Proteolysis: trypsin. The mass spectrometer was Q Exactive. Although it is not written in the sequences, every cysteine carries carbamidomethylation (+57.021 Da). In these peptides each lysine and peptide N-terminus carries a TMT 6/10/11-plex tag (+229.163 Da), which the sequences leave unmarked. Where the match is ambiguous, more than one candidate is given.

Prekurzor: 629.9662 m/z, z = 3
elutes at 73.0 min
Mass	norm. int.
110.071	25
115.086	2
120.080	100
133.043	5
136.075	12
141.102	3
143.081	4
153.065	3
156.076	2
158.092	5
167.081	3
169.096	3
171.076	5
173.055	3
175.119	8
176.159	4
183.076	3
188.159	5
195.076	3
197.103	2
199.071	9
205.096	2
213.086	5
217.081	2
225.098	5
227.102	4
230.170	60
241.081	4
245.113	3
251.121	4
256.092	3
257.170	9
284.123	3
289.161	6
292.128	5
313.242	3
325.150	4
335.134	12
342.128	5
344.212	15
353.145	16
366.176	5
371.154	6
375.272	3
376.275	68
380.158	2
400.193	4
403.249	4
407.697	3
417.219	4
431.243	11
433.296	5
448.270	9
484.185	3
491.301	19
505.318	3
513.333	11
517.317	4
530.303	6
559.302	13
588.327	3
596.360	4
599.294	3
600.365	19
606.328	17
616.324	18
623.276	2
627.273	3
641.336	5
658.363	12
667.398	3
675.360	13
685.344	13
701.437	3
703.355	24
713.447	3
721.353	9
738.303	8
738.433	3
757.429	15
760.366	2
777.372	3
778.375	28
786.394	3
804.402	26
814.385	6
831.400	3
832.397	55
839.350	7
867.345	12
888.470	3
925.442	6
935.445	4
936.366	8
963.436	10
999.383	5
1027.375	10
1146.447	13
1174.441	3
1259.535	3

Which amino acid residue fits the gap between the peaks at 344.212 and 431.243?
The observed gap, 87.031, agrees with the residue mass of serine (S), 87.032.

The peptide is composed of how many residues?
Peptide length = 13 residues.

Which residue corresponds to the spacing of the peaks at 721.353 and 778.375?
Subtraction gives 57.022, which matches the residue mass of glycine (G) (57.021).

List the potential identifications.
NSQGSEMFGDDDK (firm, 99%)

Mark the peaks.
120.080 immonium F; 173.055 GD internal; 199.071 SE-H2O internal; 205.096 FG internal; 217.081 SE internal; 230.170 cleaved tag; 344.212 b1; 376.275 y1; 403.249 a2; 431.243 b2; 491.301 y2; 559.302 b3; 588.327 a4; 599.294 b4-NH3; 606.328 y3; 616.324 b4; 675.360 a5; 685.344 b5-H2O; 703.355 b5; 721.353 y4; 760.366 y5-H2O; 778.375 y5; 804.402 a6; 814.385 b6-H2O; 832.397 b6; 925.442 y6; 935.445 a7; 963.436 b7

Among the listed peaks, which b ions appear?
b1, b2, b3, b4, b5, b6 and b7.

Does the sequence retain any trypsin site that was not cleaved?
No missed cleavages.

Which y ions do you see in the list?
y1, y2, y3, y4, y5 and y6.